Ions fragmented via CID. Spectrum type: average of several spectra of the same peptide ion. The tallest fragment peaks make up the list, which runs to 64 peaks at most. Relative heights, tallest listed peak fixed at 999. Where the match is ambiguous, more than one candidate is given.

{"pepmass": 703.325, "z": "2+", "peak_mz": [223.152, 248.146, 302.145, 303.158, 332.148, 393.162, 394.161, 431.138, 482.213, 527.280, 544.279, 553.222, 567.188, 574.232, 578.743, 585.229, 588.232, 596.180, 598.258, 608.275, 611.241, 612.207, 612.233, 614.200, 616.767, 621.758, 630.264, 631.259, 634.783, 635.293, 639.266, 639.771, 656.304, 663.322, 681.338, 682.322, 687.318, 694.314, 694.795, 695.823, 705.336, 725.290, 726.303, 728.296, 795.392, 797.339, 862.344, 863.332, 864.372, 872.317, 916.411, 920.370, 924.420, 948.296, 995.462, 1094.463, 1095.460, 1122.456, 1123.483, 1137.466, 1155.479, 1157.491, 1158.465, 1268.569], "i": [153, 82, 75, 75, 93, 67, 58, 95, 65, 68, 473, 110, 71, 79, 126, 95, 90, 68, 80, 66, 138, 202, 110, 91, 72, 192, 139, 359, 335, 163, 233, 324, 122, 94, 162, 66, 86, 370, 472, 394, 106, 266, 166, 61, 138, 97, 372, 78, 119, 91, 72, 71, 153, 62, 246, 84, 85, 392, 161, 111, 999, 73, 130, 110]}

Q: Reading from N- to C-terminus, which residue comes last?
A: K = lysine.

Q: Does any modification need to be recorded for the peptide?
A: Yes. On the peptide: carbamidomethylation on C3.

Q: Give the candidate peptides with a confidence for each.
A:
#1 HLC[+57.0215]AENHPYHK | almost certain, 99%

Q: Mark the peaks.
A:
544.279	y4
681.338	y5
795.392	y6
924.420	y7
995.462	y8
1155.479	y9
1268.569	y10
634.783	y10(2+)
482.213	b4
611.241	b5
725.290	b6
862.344	b7
1122.456	b9
630.264	b10(2+)
1137.466	y9-H2O
393.162	b3-H2O
553.222	b9-NH3(2+)
621.758	b10-NH3(2+)
223.152	a2
1094.463	a9
694.314	precursor-H2O(2+)
694.795	precursor-NH3(2+)
635.293	y10(2+) isotope
726.303	b6 isotope
1095.460	a9 isotope

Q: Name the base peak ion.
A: The annotation at m/z 1155.479 is y9, which stands for the last 9 residues (CAENHPYHK), charge 1+.

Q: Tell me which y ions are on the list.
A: y4, y5, y6, y7, y8, y9 and y10.

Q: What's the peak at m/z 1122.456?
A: Ion b9 is the peak at m/z 1122.456: the first 9 residues (HLCAENHPY), charge 1+.

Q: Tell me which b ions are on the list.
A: b4, b5, b6, b7, b9 and b10.